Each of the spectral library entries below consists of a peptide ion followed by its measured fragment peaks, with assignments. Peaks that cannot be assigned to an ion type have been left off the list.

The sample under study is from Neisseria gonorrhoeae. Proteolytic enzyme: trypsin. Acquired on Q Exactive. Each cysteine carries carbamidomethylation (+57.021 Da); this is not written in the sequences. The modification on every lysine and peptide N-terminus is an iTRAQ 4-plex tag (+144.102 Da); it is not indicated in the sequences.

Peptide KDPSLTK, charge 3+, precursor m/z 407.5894
145.109 18 whole tag
209.156 20 b1++
291.214 44 y1
345.224 3 y5++
389.311 35 a1
392.263 28 y2
505.348 4 y3
532.332 100 b2
592.377 13 y4
689.432 23 y5
Assignment confidence: confident

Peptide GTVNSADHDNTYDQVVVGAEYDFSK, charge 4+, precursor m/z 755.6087
110.071 4 immonium H
120.081 4 immonium F
136.076 11 immonium Y
145.108 13 whole tag
157.098 3 internal VG
258.109 2 internal GAE
279.097 3 internal YD
291.214 22 y1
303.178 3 b2
378.246 22 y2
402.247 5 b3
516.287 4 b4
525.315 31 y3
628.784 16 b11++
640.341 18 y4
789.383 17 b7
803.403 23 y5
926.450 5 b8
932.443 7 y6
1003.490 5 y7
1041.464 19 b9
1042.485 4 y8-H2O
1060.513 31 y8
1155.527 23 b10
1159.577 14 y9
1238.550 34 b11-H2O
1391.628 7 a12
1401.614 9 b12-H2O
1419.617 10 b12
1516.623 12 b13-H2O
1534.658 91 b13
1634.711 15 a14
1644.689 11 b14-H2O
1662.709 100 b14
1733.791 6 a15
1761.767 32 b15
Assignment confidence: confident

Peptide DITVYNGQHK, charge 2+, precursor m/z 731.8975
110.070 29 immonium H
136.076 4 immonium Y
145.109 25 whole tag
260.136 100 b1
291.215 87 y1
345.224 9 a2
373.220 28 b2
428.273 71 y2
456.256 87 b3-H2O
474.270 28 b3
539.313 5 y3-NH3
555.325 34 b4-H2O
573.338 24 b4
613.357 34 y4
710.367 9 y5-NH3
722.894 7 p-H2O++
727.402 36 y5
890.457 86 y6
989.532 33 y7
1090.580 38 y8
1203.645 24 y9
Assignment confidence: confident